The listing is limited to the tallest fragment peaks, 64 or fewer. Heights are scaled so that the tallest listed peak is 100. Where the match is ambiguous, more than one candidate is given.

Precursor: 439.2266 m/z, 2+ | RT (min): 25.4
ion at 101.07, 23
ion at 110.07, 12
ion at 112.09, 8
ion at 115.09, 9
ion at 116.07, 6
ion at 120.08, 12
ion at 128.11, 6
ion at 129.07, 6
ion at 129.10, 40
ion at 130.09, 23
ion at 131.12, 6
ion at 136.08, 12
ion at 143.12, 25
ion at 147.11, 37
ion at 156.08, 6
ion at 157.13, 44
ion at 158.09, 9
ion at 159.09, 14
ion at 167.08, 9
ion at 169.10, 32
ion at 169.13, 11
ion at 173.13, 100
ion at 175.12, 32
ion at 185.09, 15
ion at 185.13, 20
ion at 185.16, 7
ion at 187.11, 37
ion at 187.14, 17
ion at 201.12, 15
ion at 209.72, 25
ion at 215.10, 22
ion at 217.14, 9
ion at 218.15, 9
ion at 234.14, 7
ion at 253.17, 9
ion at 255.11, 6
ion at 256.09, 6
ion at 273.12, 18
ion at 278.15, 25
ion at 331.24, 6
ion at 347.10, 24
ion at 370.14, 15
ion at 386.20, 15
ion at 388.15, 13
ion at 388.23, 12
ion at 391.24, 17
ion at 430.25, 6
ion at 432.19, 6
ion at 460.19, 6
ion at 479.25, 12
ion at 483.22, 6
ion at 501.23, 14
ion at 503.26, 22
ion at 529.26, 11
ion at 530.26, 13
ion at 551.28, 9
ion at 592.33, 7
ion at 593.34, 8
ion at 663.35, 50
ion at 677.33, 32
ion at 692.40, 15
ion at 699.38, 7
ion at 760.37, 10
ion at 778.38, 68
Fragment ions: [(101.07, "imm(Q)"), (129.10, "y1-18"), (130.09, "y1-17"), (147.11, "y1"), (187.11, "a2"), (215.10, "b2"), (255.11, "GSQ-18 internal"), (273.12, "GSQ internal"), (278.15, "y2"), (386.20, "GSQL internal"), (388.15, "DGSQ internal"), (391.24, "y3"), (663.35, "y6"), (760.37, "y7-18"), (778.38, "y7")]
Interpretation: VDGSQLMK - very high, 99%
PTMs: none; Share of listed intensity explained: 36%; Bonds covered: 5 of 7; Precursor neutral mass: 876.439 Da

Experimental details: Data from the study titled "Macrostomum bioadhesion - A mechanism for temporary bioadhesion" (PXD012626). organism=Macrostomum lignano. Conditions of this sample: strain: DV1; material: tail tissue; extract: deglycosylated. The peptides come from proteins digested with trypsin. These are HCD spectra acquired on Q Exactive.